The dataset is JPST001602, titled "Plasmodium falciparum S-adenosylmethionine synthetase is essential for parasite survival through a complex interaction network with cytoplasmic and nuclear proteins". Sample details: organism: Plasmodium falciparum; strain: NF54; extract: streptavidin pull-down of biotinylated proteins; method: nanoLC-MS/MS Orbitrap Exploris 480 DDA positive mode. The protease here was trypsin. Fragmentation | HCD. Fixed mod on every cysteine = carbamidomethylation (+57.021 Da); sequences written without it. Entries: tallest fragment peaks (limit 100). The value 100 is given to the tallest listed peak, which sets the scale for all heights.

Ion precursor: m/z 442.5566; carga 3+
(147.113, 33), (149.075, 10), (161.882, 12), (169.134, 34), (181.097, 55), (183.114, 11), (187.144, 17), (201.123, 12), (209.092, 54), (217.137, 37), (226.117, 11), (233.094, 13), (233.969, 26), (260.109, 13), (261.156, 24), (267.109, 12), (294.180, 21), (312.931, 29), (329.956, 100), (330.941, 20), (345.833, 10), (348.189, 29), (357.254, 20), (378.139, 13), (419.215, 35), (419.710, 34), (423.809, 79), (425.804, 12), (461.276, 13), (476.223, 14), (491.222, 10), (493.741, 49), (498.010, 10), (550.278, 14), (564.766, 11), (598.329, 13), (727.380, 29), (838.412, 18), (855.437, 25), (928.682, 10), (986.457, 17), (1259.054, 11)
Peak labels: 147.113 = y1, 261.156 = y2, 348.189 = y3, 461.276 = y4, 598.329 = y5, 727.380 = y6, 855.437 = y7, 986.457 = y8, 493.741 = y8^2, 550.278 = y9^2, 838.412 = y7-17, 419.215 = y7-18^2, 419.710 = y7-17^2, 209.092 = b2-18
Assignment: EPLMQEHLSNK
Match confidence: secure, 99%
Not ruled out: none in contention
Modified residues: none
Molecular formula: C56H92N16O19S
Calculated mass: 1324.6445 Da
Bonds covered: 9 of 10
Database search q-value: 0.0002
Precursor neutral mass: 1324.648 Da
Residues whose order the peaks leave open: E1-P2